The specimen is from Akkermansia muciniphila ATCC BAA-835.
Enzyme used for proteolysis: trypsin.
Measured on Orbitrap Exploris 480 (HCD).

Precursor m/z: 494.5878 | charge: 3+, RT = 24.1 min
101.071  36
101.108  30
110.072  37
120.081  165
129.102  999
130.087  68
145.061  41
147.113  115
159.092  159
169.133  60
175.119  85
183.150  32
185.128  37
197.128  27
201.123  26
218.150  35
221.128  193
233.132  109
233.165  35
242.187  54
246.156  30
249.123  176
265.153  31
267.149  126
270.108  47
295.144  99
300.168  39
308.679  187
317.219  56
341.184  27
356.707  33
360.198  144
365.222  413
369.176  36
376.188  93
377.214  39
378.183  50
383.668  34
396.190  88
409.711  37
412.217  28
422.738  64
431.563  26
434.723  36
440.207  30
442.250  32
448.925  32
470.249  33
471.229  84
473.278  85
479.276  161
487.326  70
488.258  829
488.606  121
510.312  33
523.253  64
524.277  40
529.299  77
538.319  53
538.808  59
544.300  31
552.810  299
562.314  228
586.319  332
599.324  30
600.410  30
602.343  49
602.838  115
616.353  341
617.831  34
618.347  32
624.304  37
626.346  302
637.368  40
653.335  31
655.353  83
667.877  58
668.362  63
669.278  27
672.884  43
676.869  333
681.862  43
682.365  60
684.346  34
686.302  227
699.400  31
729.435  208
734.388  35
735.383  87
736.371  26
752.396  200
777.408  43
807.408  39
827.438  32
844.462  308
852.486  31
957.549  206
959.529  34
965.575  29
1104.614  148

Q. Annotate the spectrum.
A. 129.102 (y(1)-H2O), 586.319 (y(6)), 562.314 (y(11)^2+), 686.302 (b(6)), 159.092 (Imm-W), 147.113 (y(1)), 655.353 (y(12)^2+), 529.299 (y(5)), 130.087 (y(1)-NH3), 317.219 (y(3)), 145.061 (a(2)), 218.150 (y(2)), 383.668 (b(7)-NH3^2+), 699.400 (y(7)), 265.153 (y(5)^2+), 440.207 (b(8)-NH3^2+), 101.108 (Imm-K), 669.278 (b(6)-NH3), 201.123 (y(2)-NH3)

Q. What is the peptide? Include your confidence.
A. {"DGWGRNPLGPDVAK": "very high"}
Likely also present: KTFFLDLKQNAR, charge 3, m/z 494.28; its peaks: 175.119 (y(1)), 246.156 (y(2)), 360.198 (y(3)), 488.258 (y(4)), 616.353 (y(5)), 637.368 (b(5)), 729.435 (y(6)), 752.396 (b(6)), 844.462 (y(7)), 957.549 (y(8)), 1104.614 (y(9))